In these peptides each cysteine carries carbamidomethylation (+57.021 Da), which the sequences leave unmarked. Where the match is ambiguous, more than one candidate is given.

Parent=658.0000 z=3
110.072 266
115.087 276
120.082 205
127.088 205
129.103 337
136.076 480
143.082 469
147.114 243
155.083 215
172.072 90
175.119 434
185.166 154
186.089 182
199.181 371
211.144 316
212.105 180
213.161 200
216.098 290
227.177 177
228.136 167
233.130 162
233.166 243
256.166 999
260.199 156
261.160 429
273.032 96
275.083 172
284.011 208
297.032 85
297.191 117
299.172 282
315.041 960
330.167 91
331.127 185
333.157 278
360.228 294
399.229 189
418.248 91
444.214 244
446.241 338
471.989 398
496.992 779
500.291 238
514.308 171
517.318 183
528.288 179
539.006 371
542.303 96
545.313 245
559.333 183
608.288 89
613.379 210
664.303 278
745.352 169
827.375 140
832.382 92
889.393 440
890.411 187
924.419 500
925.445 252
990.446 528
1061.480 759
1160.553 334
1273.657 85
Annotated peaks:
110.072 → imm H
115.087 → a2
143.082 → b2
175.119 → y1
256.166 → b3
330.167 → internal TDL
331.127 → internal NTD
444.214 → internal LNTD
608.288 → y5
745.352 → y6
832.382 → y7
889.393 → y8
990.446 → y9
1061.480 → y10
1160.553 → y11
1273.657 → y12
What it could be:
1) AALLNTDLVATGSHSSCVR (confidence 90%)
Formula: C81H138N26O29S
Precursor error: -3.1 ppm
Bonds covered: 11 of 18
Protein match: U3 small nucleolar RNA-interacting protein 2 (RRP9, O43818)
Organism: Homo sapiens
Residues the ladder does not order: L4-D7, S15-V18

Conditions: Sample source (organism): Homo sapiens. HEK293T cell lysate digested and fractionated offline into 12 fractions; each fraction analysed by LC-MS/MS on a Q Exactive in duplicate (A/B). Recorded for this sample: strain: HEK293T; material: cells; method: Q Exactive, data-dependent MS/MS. Fragmentation was done with HCD.